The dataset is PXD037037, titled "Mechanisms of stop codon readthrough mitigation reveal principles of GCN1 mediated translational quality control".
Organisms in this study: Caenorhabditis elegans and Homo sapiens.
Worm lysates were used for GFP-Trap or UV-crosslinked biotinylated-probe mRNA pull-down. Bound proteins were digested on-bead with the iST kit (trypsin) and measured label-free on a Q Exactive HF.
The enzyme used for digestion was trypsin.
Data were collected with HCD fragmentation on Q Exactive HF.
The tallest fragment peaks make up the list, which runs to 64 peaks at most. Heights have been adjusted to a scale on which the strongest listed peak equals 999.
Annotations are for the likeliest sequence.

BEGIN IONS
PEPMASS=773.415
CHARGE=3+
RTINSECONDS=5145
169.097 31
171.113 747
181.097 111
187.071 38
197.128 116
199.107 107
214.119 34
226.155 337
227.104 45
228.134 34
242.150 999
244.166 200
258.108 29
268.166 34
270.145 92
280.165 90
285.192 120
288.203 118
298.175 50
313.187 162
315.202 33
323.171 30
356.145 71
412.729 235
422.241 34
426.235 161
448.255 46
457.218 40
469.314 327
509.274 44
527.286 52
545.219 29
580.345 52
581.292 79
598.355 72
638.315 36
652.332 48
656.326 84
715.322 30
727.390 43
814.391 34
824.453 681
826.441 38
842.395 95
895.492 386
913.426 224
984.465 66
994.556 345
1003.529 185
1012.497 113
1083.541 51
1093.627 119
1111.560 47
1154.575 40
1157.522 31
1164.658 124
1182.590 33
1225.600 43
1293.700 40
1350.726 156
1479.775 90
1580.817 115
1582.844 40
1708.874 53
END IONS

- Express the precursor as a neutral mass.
  Neutral mass = 3 × (m/z − 1.00728) = 2317.223 Da.

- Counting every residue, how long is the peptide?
  The peptide has 23 residues.

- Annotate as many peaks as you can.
  y2 +PK (244.166) | y4 +PK (469.314) | y5 +E (598.355) | y7 +PE (824.453) | y7 2+ (412.729) | y8 +A (895.492) | y9 +V (994.556) | y10 +V (1093.627) | y11 +A (1164.658) | y12 +E (1293.700) | y13 +G (1350.726) | y14 +E (1479.775) | y15 +T (1580.817) | y16 +Q (1708.874) | y19 2+ +PTV (1003.529) | b2 +AV (171.113) | b3 +A (242.150) | b4 +A (313.187) | b12 (1154.575) | b13 +A (1225.600) | y2-H2O (226.155) | y5-H2O (580.345) | a4 (285.192) | int(AP) (169.097) | int(PT-H2O) (181.097) | int(EG) (187.071) | int(PT) (199.107) | int(PE) (227.104) | int(VQ) (228.134) | int(GEA) (258.108) | int(VAP) (268.166) | int(APT) (270.145) | int(PTV-H2O) (280.165) | int(PTV) (298.175) | int(PEE) (356.145) | int(PTVQ) (426.235) | int(PTVQT) (527.286) | int(PEEPK) (581.292) | int(PTVQTE) (656.326)

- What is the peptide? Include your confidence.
  AVAAPTVQTEGEAVVAPEEPKPK
Est. probability: 99%
Close rivals: -

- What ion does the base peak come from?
  The peak at m/z 242.150 is the ion b3, which here means the first 3 residues (AVA), charge 1+.